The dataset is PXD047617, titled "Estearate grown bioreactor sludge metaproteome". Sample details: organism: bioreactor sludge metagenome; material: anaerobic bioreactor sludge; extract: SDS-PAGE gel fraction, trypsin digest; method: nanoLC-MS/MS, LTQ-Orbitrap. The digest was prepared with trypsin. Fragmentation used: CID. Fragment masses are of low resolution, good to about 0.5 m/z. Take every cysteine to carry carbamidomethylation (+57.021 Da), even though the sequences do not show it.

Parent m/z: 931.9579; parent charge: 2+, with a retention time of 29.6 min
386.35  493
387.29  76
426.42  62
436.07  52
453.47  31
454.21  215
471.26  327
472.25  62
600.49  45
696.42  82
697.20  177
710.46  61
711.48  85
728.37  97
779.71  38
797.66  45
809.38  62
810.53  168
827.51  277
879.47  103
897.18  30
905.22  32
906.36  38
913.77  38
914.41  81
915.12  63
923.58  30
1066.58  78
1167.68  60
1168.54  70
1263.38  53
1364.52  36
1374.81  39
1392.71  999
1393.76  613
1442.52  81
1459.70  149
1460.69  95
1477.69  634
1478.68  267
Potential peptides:
1. DGANIPGATSDTYTIPAAK	fairly confident, 90%
PTMs: none; Elemental formula: C80H127N21O30; Calculated monoisotopic mass: 1861.9058 Da; Cleavages seen: 7 of 18; Neutral mass: 1861.901 Da
Explained peaks:
| m/z | ion |
|---|---|
| 386.35 | y4 |
| 387.29 | y4 isotope |
| 454.21 | b5-NH3 |
| 471.26 | b5 |
| 472.25 | b5 isotope |
| 600.49 | y6 |
| 696.42 | b8 |
| 697.20 | y14 2+ |
| 810.53 | y16 2+ |
| 1066.58 | y10 |
| 1167.68 | y11 |
| 1364.52 | b14 |
| 1374.81 | y14-H2O |
| 1392.71 | y14 |
| 1393.76 | y14 isotope |
| 1459.70 | b15-H2O |
| 1477.69 | b15 |
| 1478.68 | b15 isotope |